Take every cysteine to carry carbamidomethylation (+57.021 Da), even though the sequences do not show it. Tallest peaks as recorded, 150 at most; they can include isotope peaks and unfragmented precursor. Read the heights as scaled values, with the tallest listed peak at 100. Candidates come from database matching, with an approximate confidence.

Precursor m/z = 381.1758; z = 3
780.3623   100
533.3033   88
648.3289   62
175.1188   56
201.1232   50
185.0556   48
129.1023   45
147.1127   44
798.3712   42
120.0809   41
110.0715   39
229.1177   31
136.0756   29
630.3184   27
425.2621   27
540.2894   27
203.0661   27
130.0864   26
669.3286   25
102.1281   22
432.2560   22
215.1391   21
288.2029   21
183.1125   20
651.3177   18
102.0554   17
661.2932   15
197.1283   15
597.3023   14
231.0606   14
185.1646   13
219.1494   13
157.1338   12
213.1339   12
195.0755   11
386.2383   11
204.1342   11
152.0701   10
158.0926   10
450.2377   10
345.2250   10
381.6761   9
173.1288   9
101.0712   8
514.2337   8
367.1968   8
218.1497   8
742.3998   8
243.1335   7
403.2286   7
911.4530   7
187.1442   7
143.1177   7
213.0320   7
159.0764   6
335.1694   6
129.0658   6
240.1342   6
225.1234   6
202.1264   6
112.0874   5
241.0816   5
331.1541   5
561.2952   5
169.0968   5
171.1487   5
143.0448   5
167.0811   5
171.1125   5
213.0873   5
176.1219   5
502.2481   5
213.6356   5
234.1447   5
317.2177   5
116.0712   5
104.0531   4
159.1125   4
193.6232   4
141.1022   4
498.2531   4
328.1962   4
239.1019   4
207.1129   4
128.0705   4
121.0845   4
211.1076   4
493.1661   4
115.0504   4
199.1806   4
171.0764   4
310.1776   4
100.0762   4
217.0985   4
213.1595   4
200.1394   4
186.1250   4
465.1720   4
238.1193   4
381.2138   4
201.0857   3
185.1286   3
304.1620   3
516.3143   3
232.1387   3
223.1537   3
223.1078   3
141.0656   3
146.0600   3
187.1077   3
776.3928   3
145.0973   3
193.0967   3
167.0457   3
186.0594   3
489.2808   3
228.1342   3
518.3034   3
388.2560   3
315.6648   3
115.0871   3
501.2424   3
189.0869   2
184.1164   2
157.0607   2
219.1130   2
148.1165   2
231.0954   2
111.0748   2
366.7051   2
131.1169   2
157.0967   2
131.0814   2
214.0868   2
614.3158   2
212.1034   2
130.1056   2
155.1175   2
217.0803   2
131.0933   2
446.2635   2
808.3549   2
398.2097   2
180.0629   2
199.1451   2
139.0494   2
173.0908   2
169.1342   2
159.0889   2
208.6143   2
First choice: DDIEEDHLR
Posterior probability: 0.99
Calculated monoisotopic mass: 1140.5047 Da; Error: +0.7 ppm; Intensity explained: 29%; Cleavages seen: 7 of 8; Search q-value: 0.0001; Protein: Zgc:77366 (hnrnpa0a, Q6NYB0); Precursor neutral mass: 1140.506 Da
Ions assigned: {"102.0554": "Imm-E", "110.0715": "Imm-H", "111.0748": "Imm-H M+1", "112.0874": "Imm-R-NH3", "158.0926": "y1-NH3", "175.1188": "y1", "176.1219": "y1 M+1", "203.0661": "a2", "213.1339": "y3²⁺", "213.6356": "y3²⁺ M+1", "231.0606": "b2", "288.2029": "y2", "335.1694": "y5²⁺", "425.2621": "y3", "540.2894": "y4", "651.3177": "y5-H2O", "669.3286": "y5", "780.3623": "y6-H2O", "798.3712": "y6", "911.4530": "y7"}

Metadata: The sample is from Danio rerio. Recorded for this sample: material: larval heads. The protease here was trypsin. Spectra from Q Exactive. The peak lists were processed by MaxQuant, which moves fragments of known charge to their 1+ m/z.